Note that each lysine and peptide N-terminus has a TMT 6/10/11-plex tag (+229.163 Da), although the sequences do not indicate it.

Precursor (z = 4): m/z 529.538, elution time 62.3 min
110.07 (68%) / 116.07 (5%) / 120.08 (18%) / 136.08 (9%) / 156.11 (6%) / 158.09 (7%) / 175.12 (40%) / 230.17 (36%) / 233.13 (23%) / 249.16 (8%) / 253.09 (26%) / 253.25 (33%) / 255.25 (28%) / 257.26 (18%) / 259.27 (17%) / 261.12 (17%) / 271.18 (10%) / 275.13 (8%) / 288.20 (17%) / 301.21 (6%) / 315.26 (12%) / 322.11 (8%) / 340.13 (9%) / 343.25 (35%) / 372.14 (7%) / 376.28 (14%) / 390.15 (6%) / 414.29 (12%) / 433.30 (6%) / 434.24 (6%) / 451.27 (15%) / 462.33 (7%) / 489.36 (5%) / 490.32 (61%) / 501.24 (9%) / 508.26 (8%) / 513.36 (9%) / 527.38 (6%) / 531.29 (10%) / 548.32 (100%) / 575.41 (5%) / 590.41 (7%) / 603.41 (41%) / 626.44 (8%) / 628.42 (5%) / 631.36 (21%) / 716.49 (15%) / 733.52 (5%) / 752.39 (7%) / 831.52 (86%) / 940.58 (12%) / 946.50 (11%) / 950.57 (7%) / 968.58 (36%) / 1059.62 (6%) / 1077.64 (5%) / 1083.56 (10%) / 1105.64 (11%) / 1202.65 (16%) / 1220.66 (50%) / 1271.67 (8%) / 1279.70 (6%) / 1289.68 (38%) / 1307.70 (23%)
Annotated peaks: 110.07 is immonium H, 120.08 is immonium F, 136.08 is immonium Y, 158.09 is y1-NH3, 175.12 is y1, 230.17 is whole tag, 233.13 is int PY-CO, 253.09 is int DH, 261.12 is int PY, 271.18 is y2-NH3, 275.13 is int HH, 288.20 is y2, 315.26 is a1, 322.11 is int HDS-H2O, 340.13 is int HDS, 343.25 is b1, 390.15 is int DHH, 434.24 is y3-NH3, 451.27 is y3, 462.33 is a2, 490.32 is b2, 531.29 is y4-NH3, 548.32 is y4, 575.41 is a3, 603.41 is b3, 631.36 is y5-CH4SO, 716.49 is b4, 831.52 is b5, 940.58 is a6, 946.50 is y8-CH4SO, 950.57 is b6-H2O, 968.58 is b6, 1077.64 is a7, 1083.56 is y9-CH4SO, 1105.64 is b7, 1202.65 is b8-H2O, 1220.66 is b8, 1279.70 is a9, 1289.68 is b9-H2O, 1307.70 is b9
Leading candidate: LFLLDHHDSIM(+15.99)PYLR
Assignment confidence: likely, 65%
Alternatives: LFILDHHDSLM(+15.99)PYLR [unlikely, 35%]
Neutral mass: 2114.123 Da

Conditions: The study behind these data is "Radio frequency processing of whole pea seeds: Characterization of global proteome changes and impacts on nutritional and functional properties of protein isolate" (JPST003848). Organism of origin: Lathyrus oleraceus subsp. oleraceus. Conditions of this sample: material: seed protein isolate. Cleavage enzyme: trypsin. Note that the instrument was Q Exactive.